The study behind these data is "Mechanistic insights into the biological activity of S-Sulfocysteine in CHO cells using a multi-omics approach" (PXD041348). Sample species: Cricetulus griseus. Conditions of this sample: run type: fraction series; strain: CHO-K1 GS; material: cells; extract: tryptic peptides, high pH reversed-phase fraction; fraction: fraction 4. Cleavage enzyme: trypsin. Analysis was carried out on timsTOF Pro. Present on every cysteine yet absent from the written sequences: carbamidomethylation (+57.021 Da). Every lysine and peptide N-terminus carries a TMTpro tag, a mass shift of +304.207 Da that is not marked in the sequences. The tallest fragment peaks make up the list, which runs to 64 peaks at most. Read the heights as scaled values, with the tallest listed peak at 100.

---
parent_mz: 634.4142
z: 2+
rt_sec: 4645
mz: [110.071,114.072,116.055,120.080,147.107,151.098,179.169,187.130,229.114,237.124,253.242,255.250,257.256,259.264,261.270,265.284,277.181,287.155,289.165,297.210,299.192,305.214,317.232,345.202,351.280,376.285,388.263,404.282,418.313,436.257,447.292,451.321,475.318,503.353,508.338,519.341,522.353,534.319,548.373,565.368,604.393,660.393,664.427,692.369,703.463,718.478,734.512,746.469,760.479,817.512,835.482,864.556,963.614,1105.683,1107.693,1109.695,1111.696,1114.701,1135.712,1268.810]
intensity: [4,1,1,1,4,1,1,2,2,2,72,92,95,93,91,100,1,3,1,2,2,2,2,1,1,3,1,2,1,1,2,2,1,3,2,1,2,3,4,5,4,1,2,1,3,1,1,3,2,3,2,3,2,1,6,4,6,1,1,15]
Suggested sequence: VVTVGGK (confidence 90%)
Mods: only the fixed ones
Elemental formula: C45[13C]14H104N10[15N]4O15
Mass error: -1.4 ppm
Order not fixed by the main ion series: none
Peaks accounted for:
| m/z | ion |
|---|---|
| 451.321 | y1 |
| 508.338 | y2 |
| 565.368 | y3 |
| 664.427 | y4 |
| 864.556 | y6 |
| 404.282 | b1 |
| 503.353 | b2 |
| 604.393 | b3 |
| 703.463 | b4 |
| 760.479 | b5 |
| 817.512 | b6 |
| 376.285 | a1 |
| 305.214 | intact tag |